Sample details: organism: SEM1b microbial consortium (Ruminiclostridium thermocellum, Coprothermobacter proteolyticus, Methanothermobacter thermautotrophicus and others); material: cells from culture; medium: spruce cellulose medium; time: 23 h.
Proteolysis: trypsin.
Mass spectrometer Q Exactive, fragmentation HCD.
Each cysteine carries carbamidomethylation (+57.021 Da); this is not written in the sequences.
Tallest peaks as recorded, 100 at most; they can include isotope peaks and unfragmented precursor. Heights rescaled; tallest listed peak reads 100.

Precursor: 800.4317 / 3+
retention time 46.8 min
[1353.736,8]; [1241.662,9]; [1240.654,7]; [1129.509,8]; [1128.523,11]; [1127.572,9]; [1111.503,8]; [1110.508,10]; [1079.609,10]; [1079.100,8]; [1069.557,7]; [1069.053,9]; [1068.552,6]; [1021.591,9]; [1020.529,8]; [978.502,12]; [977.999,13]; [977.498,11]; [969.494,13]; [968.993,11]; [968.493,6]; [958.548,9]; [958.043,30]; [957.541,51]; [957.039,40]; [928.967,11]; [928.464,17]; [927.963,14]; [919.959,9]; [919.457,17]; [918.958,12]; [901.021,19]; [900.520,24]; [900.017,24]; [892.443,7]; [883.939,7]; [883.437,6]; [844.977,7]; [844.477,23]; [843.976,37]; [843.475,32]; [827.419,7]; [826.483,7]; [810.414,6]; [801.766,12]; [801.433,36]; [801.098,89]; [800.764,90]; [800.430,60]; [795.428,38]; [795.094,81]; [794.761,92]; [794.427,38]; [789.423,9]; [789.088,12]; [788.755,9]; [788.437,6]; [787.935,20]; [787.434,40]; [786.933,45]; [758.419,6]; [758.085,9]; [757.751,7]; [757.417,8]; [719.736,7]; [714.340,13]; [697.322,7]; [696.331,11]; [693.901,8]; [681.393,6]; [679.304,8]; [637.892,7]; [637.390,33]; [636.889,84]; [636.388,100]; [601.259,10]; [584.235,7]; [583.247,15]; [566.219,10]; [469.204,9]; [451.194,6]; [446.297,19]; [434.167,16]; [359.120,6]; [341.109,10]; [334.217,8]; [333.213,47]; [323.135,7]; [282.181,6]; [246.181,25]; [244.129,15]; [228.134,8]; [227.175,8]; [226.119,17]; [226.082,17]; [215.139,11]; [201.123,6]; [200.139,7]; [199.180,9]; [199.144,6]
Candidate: ENDKNLLGEDVREGLTAVISVK 99%
Modified residues: none; Chemical formula: C102H175N29O37; Precursor error: +1.2 ppm; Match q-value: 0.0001; Neutral mass: 2398.273 Da; Order not fixed by the main ion series: N2-D3, G8-E9, V11-T16, V21-K22
Peak labels: internal LL-CO 199.180, internal NL-CO 200.139, internal IS 201.123, y4-NH3 2+ 215.139, b2-H2O 226.082, internal LL 227.175, internal NL 228.134, internal DK 244.129, y2 246.181, y3 333.213, y3 13C 334.217, b3-H2O 341.109, b3 359.120, y4 446.297, b4-H2O 469.204, b5-H2O 583.247, b5-NH3 584.235, b5 601.259, y12 2+ 636.388, y12 2+ 13C 636.889, y12 2+ 13C2 637.390, y12 2+ 13C3 637.892, y13 2+ 693.901, b6-H2O 696.331, b6 714.340, y21 3+ 757.417, y21 3+ 13C 757.751, y21 3+ 13C2 758.085, y21 3+ 13C3 758.419, y15 2+ 786.933, y15 2+ 13C 787.434, y15 2+ 13C2 787.935, y15 2+ 13C3 788.437, p-H2O 3+ 794.427, p-NH3 3+ 794.761, p-NH3 3+ 13C 795.094, p-NH3 3+ 13C2 795.428, p 3+ 800.430, p 3+ 13C 800.764, p 3+ 13C2 801.098, p 3+ 13C3 801.433, b7 827.419, y16 2+ 843.475, y16 2+ 13C 843.976, y16 2+ 13C2 844.477, y16 2+ 13C3 844.977, b16-H2O 2+ 883.437, b16-NH3 2+ 883.939, b16 2+ 892.443, y17 2+ 900.017, y17 2+ 13C 900.520, y17 2+ 13C2 901.021, b17-H2O 2+ 918.958, b17-NH3 2+ 919.457, b17-NH3 2+ 13C 919.959, b17 2+ 927.963, b17 2+ 13C 928.464, b17 2+ 13C2 928.967, y18 2+ 957.039, y18 2+ 13C 957.541, y18 2+ 13C2 958.043, y18 2+ 13C3 958.548, b18-H2O 2+ 968.493, b18-NH3 2+ 968.993, b18-NH3 2+ 13C 969.494, b18 2+ 977.498, b18 2+ 13C 977.999, b18 2+ 13C2 978.502, b20-H2O 2+ 1068.552, b20-H2O 2+ 13C 1069.053, b20-H2O 2+ 13C2 1069.557, b10-H2O 1110.508, b10-H2O 13C 1111.503, b10 1128.523